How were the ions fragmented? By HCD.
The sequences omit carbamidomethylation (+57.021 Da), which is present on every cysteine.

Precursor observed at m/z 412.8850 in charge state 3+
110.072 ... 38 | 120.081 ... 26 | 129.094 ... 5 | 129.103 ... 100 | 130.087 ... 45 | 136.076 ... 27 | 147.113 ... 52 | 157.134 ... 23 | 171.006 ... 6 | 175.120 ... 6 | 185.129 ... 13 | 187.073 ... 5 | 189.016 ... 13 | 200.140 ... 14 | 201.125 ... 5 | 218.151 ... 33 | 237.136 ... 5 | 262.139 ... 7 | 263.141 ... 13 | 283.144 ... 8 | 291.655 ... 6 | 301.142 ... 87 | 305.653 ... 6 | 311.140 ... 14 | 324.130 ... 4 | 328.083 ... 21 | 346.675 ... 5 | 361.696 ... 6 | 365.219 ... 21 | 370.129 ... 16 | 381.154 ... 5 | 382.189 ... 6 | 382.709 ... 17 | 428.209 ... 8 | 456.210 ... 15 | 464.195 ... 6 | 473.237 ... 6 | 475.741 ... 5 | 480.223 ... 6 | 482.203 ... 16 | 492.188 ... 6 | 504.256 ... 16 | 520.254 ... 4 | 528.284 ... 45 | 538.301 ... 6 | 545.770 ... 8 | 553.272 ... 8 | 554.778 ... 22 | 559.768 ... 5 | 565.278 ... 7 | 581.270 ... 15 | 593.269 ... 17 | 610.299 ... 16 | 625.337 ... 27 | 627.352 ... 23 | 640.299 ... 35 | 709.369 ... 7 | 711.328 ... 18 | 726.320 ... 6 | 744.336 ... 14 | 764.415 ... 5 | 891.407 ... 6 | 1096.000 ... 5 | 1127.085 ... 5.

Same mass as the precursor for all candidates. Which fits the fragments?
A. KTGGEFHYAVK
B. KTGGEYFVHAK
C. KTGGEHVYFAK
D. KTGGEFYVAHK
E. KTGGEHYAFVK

C - KTGGEHVYFAK. Ion matches (b and y): 8 for A, 9 for B, 15 for C, 8 for D and 11 for E.

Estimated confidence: 99%
Fragment annotation: 147.113 = y1, 218.151 = y2, 365.219 = y3, 528.284 = y4, 627.352 = y5, 764.415 = y6, 382.709 = y6++, 475.741 = y8++, 504.256 = y9++, 554.778 = y10++, 473.237 = b5, 610.299 = b6, 305.653 = b6++, 709.369 = b7, 545.770 = b10++, 129.103 = y1-H2O, 130.087 = y1-NH3, 200.140 = y2-H2O, 201.125 = y2-NH3, 456.210 = b5-NH3, 593.269 = b6-NH3, 346.675 = b7-NH3++, 428.209 = b8-NH3++, 187.073 = int. GE, 237.136 = int. HV, 263.141 = int. VY, 283.144 = int. YF-CO, 311.140 = int. YF, 324.130 = int. GEH, 381.154 = int. GGEH, 110.072 = imm H, 120.081 = imm F, 136.076 = imm Y